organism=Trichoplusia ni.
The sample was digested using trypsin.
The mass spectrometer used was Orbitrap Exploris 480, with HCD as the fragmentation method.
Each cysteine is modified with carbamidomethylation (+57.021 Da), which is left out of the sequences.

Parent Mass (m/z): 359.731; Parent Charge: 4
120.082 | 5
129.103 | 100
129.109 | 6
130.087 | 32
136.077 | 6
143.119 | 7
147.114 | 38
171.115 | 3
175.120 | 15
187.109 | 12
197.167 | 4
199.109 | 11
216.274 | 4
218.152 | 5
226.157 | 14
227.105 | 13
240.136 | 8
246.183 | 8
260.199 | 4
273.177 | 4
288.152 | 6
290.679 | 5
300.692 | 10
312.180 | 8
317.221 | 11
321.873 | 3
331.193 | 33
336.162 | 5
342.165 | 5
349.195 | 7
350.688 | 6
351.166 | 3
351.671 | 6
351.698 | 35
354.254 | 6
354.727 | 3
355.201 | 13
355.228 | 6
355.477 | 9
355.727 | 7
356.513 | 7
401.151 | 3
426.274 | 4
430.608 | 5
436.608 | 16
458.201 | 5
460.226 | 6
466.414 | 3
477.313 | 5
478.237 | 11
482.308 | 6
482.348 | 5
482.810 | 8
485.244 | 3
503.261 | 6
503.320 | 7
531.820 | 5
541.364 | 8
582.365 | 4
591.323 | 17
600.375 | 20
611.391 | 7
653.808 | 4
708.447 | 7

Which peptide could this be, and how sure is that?
KPEKPKKPSVAVK
Certainty: high
Close rivals: n/a

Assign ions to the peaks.
y1 at 147.11 | y2 at 246.18 | y3 at 317.22 | y5 at 503.32 | y6 at 600.38 | y6^2 at 300.69 | y9^2 at 477.31 | y10^2 at 541.36 | y12^3 at 436.61 | b2 at 226.16 | b3 at 355.20 | b5^2 at 290.68 | b6 at 708.45 | b6^2 at 354.73 | b12^3 at 430.61 | y1-18 at 129.10 | y1-17 at 130.09 | y6-18 at 582.37 | prec-18^4 at 355.23 | prec-17^4 at 355.48 | int. KPK at 354.25 | int. KPKK at 482.35 | prec-17^4 iso1 at 355.73

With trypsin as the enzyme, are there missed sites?
1 found, after K6.

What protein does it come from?
Large ribosomal subunit protein eL6 (LOC113503104, A0A7E5WJ27), residues 61 to 73.